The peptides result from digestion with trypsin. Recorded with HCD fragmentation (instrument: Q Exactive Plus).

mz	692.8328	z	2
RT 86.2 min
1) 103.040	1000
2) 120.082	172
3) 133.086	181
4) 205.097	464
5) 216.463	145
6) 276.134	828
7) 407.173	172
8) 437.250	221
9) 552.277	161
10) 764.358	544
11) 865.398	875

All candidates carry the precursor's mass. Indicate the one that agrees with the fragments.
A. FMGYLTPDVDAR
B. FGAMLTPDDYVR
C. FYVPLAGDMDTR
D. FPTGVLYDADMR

Answer: B

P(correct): 99%
Assignments:
120.08,immonium F
205.10,b2
276.13,b3
407.17,b4
437.25,y3
552.28,y4
764.36,y6
865.40,y7